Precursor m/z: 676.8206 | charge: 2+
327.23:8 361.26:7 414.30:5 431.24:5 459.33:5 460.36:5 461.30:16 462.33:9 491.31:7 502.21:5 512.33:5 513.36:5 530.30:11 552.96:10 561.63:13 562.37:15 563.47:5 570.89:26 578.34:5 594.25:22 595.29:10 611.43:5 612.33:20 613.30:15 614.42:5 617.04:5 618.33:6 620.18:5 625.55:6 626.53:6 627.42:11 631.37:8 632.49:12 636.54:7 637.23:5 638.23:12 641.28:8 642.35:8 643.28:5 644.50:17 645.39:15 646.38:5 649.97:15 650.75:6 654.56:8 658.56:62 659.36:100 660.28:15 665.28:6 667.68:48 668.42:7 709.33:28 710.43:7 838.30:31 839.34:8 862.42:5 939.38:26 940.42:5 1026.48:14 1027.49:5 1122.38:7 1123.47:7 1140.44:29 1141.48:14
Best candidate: VINSTEAM(+15.99)DQTK
Reliability: secure
PTMs: oxidation on M8; Formula: C54H93N15O23S; Theoretical neutral mass: 1351.6289 Da; Cleavages seen: 7 of 11; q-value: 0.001; Neutral mass: 1351.627 Da; Order taken from the database: V1-I2, D9-K12
Labelled peaks:
327.23 8 b3
361.26 7 ?
414.30 5 b4
431.24 5 ?
459.33 5 ?
460.36 5 ?
461.30 16 y8-18^2
462.33 9 ?
491.31 7 y4
502.21 5 ?
512.33 5 ?
513.36 5 ?
530.30 11 ?
552.96 10 ?
561.63 13 ?
562.37 15 ?
563.47 5 ?
570.89 26 y10^2
578.34 5 ?
594.25 22 ?
595.29 10 ?
611.43 5 ?
612.33 20 ?
613.30 15 ?
614.42 5 ?
617.04 5 ?
618.33 6 ?
620.18 5 y5-18
625.55 6 ?
626.53 6 ?
627.42 11 ?
631.37 8 ?
632.49 12 ?
636.54 7 ?
637.23 5 ?
638.23 12 y5
641.28 8 ?
642.35 8 ?
643.28 5 ?
644.50 17 ?
645.39 15 ?
646.38 5 ?
649.97 15 ?
650.75 6 ?
654.56 8 ?
658.56 62 ?
659.36 100 ?
660.28 15 ?
665.28 6 ?
667.68 48 prec-18^2
668.42 7 ?
709.33 28 y6
710.43 7 y6+i
838.30 31 y7
839.34 8 y7+i
862.42 5 b8
939.38 26 y8
940.42 5 y8+i
1026.48 14 y9
1027.49 5 y9+i
1122.38 7 y10-18
1123.47 7 y10-17
1140.44 29 y10
1141.48 14 y10+i

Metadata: The digest was prepared with trypsin. Note that the data were acquired on LTQ Orbitrap Velos with CID fragmentation. Expect fragment mass errors of up to 0.5 m/z.